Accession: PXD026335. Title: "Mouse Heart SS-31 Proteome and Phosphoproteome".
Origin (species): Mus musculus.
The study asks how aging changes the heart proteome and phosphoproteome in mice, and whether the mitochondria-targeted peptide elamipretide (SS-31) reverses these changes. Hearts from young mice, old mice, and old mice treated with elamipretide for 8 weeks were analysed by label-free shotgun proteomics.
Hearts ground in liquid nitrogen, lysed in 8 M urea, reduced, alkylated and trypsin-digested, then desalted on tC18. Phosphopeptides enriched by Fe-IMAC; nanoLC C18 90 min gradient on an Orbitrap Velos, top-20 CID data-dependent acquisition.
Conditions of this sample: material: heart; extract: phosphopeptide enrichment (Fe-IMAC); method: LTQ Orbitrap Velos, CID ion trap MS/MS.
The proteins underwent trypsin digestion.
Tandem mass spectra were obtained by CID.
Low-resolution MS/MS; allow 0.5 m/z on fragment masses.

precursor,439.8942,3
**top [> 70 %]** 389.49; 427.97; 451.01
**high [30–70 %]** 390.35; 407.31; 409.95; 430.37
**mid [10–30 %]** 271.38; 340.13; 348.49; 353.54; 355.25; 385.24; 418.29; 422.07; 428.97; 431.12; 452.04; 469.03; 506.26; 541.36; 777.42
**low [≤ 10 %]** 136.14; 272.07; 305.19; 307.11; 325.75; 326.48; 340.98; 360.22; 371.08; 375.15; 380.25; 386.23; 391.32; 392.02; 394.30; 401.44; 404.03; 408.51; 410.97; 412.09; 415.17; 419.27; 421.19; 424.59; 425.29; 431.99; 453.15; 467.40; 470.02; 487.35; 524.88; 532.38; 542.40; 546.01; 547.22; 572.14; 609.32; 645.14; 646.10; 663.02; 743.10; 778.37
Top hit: LPSSRS[+79.9663]QPPLR
Match probability: 35%
Measured neutral mass: 1316.661 Da
Fragment ions:
* 389.49 = y6^2
* 407.31 = prec-H3PO4^3
* 409.95 = b7-H2O^2
* 541.36 = b5
* 418.29 = b8-H3PO4^2 or y7-H3PO4^2
* 777.42 = y6
* 271.38 = b5^2
* 385.24 = y3 or b4
* 467.40 = b8^2 or y7^2
* 542.40 = b5 13C
* 778.37 = y6 13C